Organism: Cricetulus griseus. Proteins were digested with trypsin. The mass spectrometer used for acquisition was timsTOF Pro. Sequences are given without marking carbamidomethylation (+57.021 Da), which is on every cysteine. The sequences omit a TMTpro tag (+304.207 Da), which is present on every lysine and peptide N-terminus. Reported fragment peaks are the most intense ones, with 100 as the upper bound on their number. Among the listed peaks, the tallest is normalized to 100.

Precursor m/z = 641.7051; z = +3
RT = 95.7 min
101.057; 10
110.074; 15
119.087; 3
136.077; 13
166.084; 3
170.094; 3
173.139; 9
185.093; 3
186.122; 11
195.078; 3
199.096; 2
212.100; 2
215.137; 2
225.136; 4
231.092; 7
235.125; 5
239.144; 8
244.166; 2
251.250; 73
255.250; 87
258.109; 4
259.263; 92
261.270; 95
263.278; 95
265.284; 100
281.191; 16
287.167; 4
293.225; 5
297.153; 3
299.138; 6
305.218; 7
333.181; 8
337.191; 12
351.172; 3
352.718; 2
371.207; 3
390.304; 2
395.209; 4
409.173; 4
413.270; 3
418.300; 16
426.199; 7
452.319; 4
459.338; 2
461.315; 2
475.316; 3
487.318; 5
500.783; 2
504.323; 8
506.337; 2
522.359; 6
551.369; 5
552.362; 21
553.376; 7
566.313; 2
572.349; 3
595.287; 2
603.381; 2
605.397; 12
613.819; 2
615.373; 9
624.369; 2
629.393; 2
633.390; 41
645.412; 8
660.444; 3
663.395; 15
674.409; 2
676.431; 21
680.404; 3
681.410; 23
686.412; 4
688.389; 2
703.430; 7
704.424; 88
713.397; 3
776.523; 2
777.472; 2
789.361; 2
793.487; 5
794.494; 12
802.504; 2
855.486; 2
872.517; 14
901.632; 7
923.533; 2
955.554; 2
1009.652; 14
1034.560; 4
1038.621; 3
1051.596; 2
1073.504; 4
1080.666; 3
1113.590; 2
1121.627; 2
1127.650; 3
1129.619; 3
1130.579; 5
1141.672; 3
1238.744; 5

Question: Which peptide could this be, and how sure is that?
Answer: LSQAPAQELETK
Assignment confidence: 0.99

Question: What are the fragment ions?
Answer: b4+ (704.424), b3+ (633.390), y3+ (681.410), y2+ (552.362), a4+ (676.431), b1+ (418.300), y3-H2O+ (663.395), b6+ (872.517), y4+ (794.494), a3+ (605.397), b3-H2O+ (615.373), int(PAQE) (426.199), b2-H2O+ (487.318), b4-H2O+ (686.412), y6-NH3+ (1034.560), b8+ (1129.619), int(QAP) (297.153), a1+ (390.304), y5+ (923.533), b6-NH3+ (855.486), y6+ (1051.596), y4-NH3+ (777.472)

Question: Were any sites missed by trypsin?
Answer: Zero.